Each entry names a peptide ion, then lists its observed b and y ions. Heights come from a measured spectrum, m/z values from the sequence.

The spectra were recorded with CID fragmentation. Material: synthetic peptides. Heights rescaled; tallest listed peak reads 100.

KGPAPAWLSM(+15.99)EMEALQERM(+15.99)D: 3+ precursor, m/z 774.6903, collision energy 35
694.282 | 100.0% (y5)
1021.495 | 98.0% (b18++)
943.445 | 75.4% (b17++)
758.352 | 73.4% (b14++)
814.894 | 70.4% (b15++)
878.404 | 65.5% (y7)
878.923 | 65.5% (b16++)
708.383 | 65.2% (b7)
566.224 | 63.7% (y4)
807.367 | 37.3% (y6)
437.181 | 35.8% (y3)
722.834 | 35.4% (b13++)
658.312 | 24.3% (b12++)
707.786 | 20.9% (y11++)
908.499 | 13.8% (b9)
1007.446 | 13.0% (y8)
821.467 | 12.6% (b8)
281.080 | 10.7% (y2)
751.302 | 10.3% (y12++)
592.792 | 8.6% (b11++)
528.271 | 7.8% (b10++)
354.214 | 7.0% (b4)
1097.484 | 6.8% (y19++)
900.884 | 6.8% (y14++)
1501.597 | 4.6% (y12)
1184.577 | 4.5% (b11)
522.303 | 3.8% (b6)
936.402 | 3.6% (y15++)
634.268 | 3.2% (y10++)
347.645 | 3.2% (y5++)
569.747 | 3.1% (y9++)
1055.534 | 3.0% (b10)
1095.013 | 3.0% (b19++)
1020.447 | 3.0% (y17++)
1138.487 | 2.8% (y9)
1267.529 | 2.5% (y10)
404.187 | 2.4% (y6++)
1315.617 | 2.3% (b12)
411.237 | 2.2% (b8++)
504.227 | 2.2% (y8++)
1444.660 | 1.4% (b13)
1628.781 | 1.1% (b15)
226.137 | 0.8% (b5++)
1515.697 | 0.7% (b14)
283.176 | 0.6% (b3)
451.266 | 0.5% (b5)
1756.840 | 0.1% (b16)

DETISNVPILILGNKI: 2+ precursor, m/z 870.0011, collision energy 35
980.650 | 100.0% (y9)
759.352 | 46.1% (b7)
544.345 | 42.6% (y5)
1280.794 | 35.0% (y12)
1195.657 | 27.7% (b11)
770.513 | 18.8% (y7)
657.429 | 14.7% (y6)
1079.719 | 14.6% (y10)
431.261 | 14.4% (y4)
1308.741 | 10.7% (b12)
1193.762 | 9.5% (y11)
747.966 | 9.4% (y14++)
969.489 | 7.6% (b9)
804.454 | 7.1% (b15++)
812.488 | 7.1% (y15++)
1082.573 | 6.6% (b10)
697.443 | 3.5% (y13++)
459.209 | 3.0% (b4)
346.124 | 3.0% (b3)
1479.805 | 3.0% (b14)
660.284 | 2.3% (b6)
546.241 | 2.3% (b5)
1365.762 | 2.1% (b13)
640.900 | 2.1% (y12++)
374.240 | 2.0% (y3)
1393.878 | 1.8% (y13)
442.302 | 1.5% (y8++)
260.197 | 1.5% (y2)
540.363 | 1.4% (y10++)
856.405 | 1.2% (b8)
883.598 | 1.2% (y8)
1494.925 | 1.0% (y14)
597.384 | 0.5% (y11++)
245.077 | 0.4% (b2)
1607.900 | 0.2% (b15)

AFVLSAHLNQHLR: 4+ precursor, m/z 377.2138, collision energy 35
429.914 | 100.0% (y11+++)
538.291 | 15.6% (y9++)
396.891 | 14.8% (y10+++)
478.937 | 9.3% (y12+++)
219.113 | 8.4% (b2)
359.197 | 4.5% (y9+++)
594.833 | 4.4% (y10++)
213.135 | 1.9% (y3++)
185.112 | 1.8% (y4+++)
318.181 | 1.2% (b3)
494.775 | 0.7% (y8++)
459.257 | 0.6% (y7++)
330.186 | 0.3% (y8+++)
306.507 | 0.2% (y7+++)
425.262 | 0.2% (y3)
288.203 | 0.1% (y2)
334.185 | 0.1% (y5++)
175.119 | 0.1% (y1)
406.884 | 0.1% (b11+++)
667.363 | 0.1% (y5)
277.164 | 0.1% (y4++)
363.700 | 0.1% (b7++)
420.242 | 0.1% (b8++)
780.448 | 0.1% (y6)

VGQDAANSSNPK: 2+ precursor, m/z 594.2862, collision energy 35
717.353 | 100.0% (y7)
903.417 | 85.7% (y9)
532.273 | 66.8% (y5)
646.315 | 65.4% (y6)
400.183 | 48.8% (b4)
542.257 | 45.9% (b6)
285.156 | 40.9% (b3)
788.390 | 40.2% (y8)
244.166 | 33.6% (y2)
445.241 | 20.2% (y4)
944.407 | 17.7% (b10)
830.364 | 16.5% (b9)
656.300 | 15.7% (b7)
471.220 | 14.1% (b5)
358.208 | 13.0% (y3)
394.698 | 12.9% (y8++)
1031.475 | 12.7% (y10)
1088.497 | 6.5% (y11)
1041.460 | 3.9% (b11)

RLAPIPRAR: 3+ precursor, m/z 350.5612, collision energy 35
341.230 | 100.0% (b3)
447.288 | 38.9% (y8++)
499.310 | 25.8% (y4)
390.746 | 23.2% (y7++)
250.159 | 21.0% (y4++)
175.119 | 19.4% (y1)
402.764 | 14.5% (b7++)
438.282 | 13.7% (b4)
551.366 | 13.6% (b5)
355.227 | 11.4% (y6++)
219.645 | 8.3% (b4++)
246.156 | 5.7% (y2)
709.447 | 4.9% (y6)
306.701 | 3.9% (y5++)
270.192 | 2.3% (b2)
276.187 | 2.0% (b5++)
171.118 | 1.9% (b3++)
780.484 | 0.9% (y7)
648.419 | 0.7% (b6)
612.394 | 0.6% (y5)
135.600 | 0.1% (b2++)
893.568 | 0.1% (y8)

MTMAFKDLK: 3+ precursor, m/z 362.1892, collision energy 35
477.260 | 100.0% (y8++)
355.672 | 77.7% (b6++)
260.197 | 77.3% (y2)
413.185 | 58.2% (b7++)
233.095 | 28.2% (b2)
426.736 | 26.9% (y7++)
147.113 | 3.5% (y1)
375.224 | 2.5% (y3)
721.424 | 2.3% (y6)
469.727 | 2.2% (b8++)
503.319 | 1.4% (y4)
325.697 | 1.3% (y5++)
650.387 | 1.0% (y5)
435.173 | 1.0% (b4)
252.163 | 1.0% (y4++)
825.363 | 0.5% (b7)
188.116 | 0.3% (y3++)
582.241 | 0.2% (b5)

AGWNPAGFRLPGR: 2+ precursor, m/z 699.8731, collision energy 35
485.783 | 100.0% (y9++)
957.469 | 55.3% (b9)
329.193 | 53.2% (y3)
442.277 | 52.8% (y4)
1070.553 | 49.4% (b10)
542.804 | 46.2% (y10++)
635.844 | 44.9% (y11++)
1224.627 | 39.5% (b12)
970.558 | 34.2% (y9)
429.188 | 29.0% (b4)
664.355 | 20.8% (y12++)
802.468 | 16.8% (y7)
315.145 | 16.6% (b3)
597.278 | 13.4% (b6)
598.378 | 13.4% (y5)
526.241 | 9.5% (b5)
401.738 | 8.7% (y7++)
654.299 | 7.0% (b7)
873.505 | 6.6% (y8)
801.368 | 6.0% (b8)
745.447 | 5.7% (y6)
1084.601 | 4.6% (y10)
584.307 | 4.4% (b11++)
373.227 | 3.5% (y6++)
612.817 | 3.5% (b12++)
437.256 | 3.3% (y8++)
232.140 | 2.2% (y2)
479.238 | 1.9% (b9++)
1167.606 | 1.8% (b11)
1270.680 | 1.7% (y11)

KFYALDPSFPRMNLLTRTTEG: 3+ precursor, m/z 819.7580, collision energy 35
860.446 | 100.0% (y15++)
1165.086 | 24.0% (y20++)
1091.552 | 23.6% (y19++)
738.382 | 12.4% (b6)
1010.020 | 10.3% (y18++)
917.959 | 7.6% (y16++)
974.501 | 6.8% (y17++)
623.355 | 2.2% (b5)
694.869 | 2.1% (y12++)
768.404 | 1.2% (y13++)
510.271 | 1.1% (b4)
1166.588 | 1.1% (b10)
727.368 | 0.8% (b12++)
777.410 | 0.8% (y7)
784.390 | 0.8% (b13++)
811.920 | 0.7% (y14++)
1069.535 | 0.6% (b9)
439.234 | 0.6% (b3)
276.171 | 0.5% (b2)
897.474 | 0.5% (b15++)
661.848 | 0.4% (b11++)
1135.578 | 0.3% (y10)
646.343 | 0.3% (y11++)
1004.537 | 0.3% (y9)
664.326 | 0.3% (y6)
890.494 | 0.2% (y8)
922.467 | 0.2% (b8)
840.932 | 0.2% (b14++)
332.667 | 0.2% (y6++)
563.278 | 0.2% (y5)
389.209 | 0.1% (y7++)
835.435 | 0.1% (b7)
312.181 | 0.1% (b5++)
1026.048 | 0.1% (b17++)
1076.572 | 0.1% (b18++)
407.177 | 0.1% (y4)
568.292 | 0.1% (y10++)
306.130 | 0.1% (y3)
418.221 | 0.1% (b7++)
535.271 | 0.1% (b9++)
282.143 | 0.1% (y5++)
1388.731 | 0.1% (y12)
1719.885 | 0.1% (y15)
1322.689 | 0.1% (b11)
1191.617 | 0.1% (b20++)
1291.679 | 0.1% (y11)
1453.730 | 0.1% (b12)

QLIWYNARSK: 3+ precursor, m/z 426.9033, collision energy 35
462.738 | 100.0% (y7++)
369.698 | 66.8% (y6++)
519.280 | 39.7% (y8++)
288.167 | 11.5% (y5++)
566.799 | 11.0% (b9++)
575.822 | 7.4% (y9++)
242.150 | 7.1% (b2)
355.234 | 3.8% (b3)
704.377 | 3.8% (b5)
147.113 | 3.4% (y1)
390.246 | 3.4% (y3)
195.627 | 2.4% (y3++)
461.283 | 2.3% (y4)
523.283 | 2.1% (b8++)
231.145 | 2.0% (y4++)
234.145 | 1.3% (y2)
738.389 | 1.1% (y6)
541.313 | 1.0% (b4)

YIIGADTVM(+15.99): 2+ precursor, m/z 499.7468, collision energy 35
481.196 | 100.0% (y4)
518.297 | 59.4% (b5)
833.440 | 34.1% (b8)
722.339 | 25.0% (y7)
166.053 | 16.9% (y1)
277.155 | 13.7% (b2)
609.255 | 10.9% (y6)
390.239 | 7.4% (b3)
633.324 | 6.9% (b6)
447.260 | 4.9% (b4)
366.169 | 4.6% (y3)
734.372 | 4.3% (b7)
265.122 | 3.5% (y2)
552.233 | 2.0% (y5)
835.423 | 0.9% (y8)

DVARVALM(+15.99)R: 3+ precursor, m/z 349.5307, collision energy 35
416.745 | 100.0% (y7++)
215.103 | 10.7% (b2)
435.238 | 4.0% (y3)
306.677 | 2.9% (b6++)
322.154 | 2.6% (y2)
381.226 | 1.8% (y6++)
271.158 | 1.2% (b5++)
506.276 | 0.8% (y4)
218.123 | 0.8% (y3++)
175.119 | 0.8% (y1)
253.641 | 0.6% (y4++)
541.309 | 0.5% (b5)
442.241 | 0.5% (b4)
363.219 | 0.4% (b7++)
286.140 | 0.4% (b3)
303.176 | 0.4% (y5++)
466.279 | 0.3% (y8++)
612.346 | 0.2% (b6)
221.624 | 0.2% (b4++)
605.344 | 0.1% (y5)
161.581 | 0.1% (y2++)
725.430 | 0.1% (b7)

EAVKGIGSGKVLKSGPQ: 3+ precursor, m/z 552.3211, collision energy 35
728.430 | 100.0% (y7)
629.362 | 82.8% (y6)
678.404 | 65.9% (y14++)
614.356 | 48.1% (y13++)
513.801 | 30.8% (b11++)
516.278 | 28.6% (y5)
529.304 | 15.7% (y11++)
763.457 | 10.5% (y16++)
754.943 | 10.0% (b16++)
428.766 | 9.2% (y8++)
364.719 | 8.9% (y7++)
457.277 | 8.5% (y9++)
244.129 | 8.4% (y2)
585.846 | 8.0% (y12++)
927.526 | 7.0% (b10)
706.417 | 7.0% (b15++)
634.390 | 6.9% (b13++)
388.183 | 6.6% (y4)
570.343 | 6.5% (b12++)
464.267 | 5.9% (b10++)
799.431 | 5.3% (b9)
598.356 | 5.2% (b6)
677.906 | 5.2% (b14++)
201.087 | 5.0% (b2)
655.377 | 4.2% (b7)
301.151 | 3.5% (y3)
300.155 | 3.4% (b3)
742.409 | 3.1% (b8)
428.250 | 2.3% (b4)
856.525 | 1.7% (y8)
1139.678 | 0.9% (b12)
243.140 | 0.8% (b5++)
913.547 | 0.8% (y9)
328.192 | 0.8% (b7++)
1057.600 | 0.7% (y11)
315.184 | 0.7% (y6++)
400.219 | 0.4% (b9++)
1026.594 | 0.2% (b11)
1170.684 | 0.1% (y12)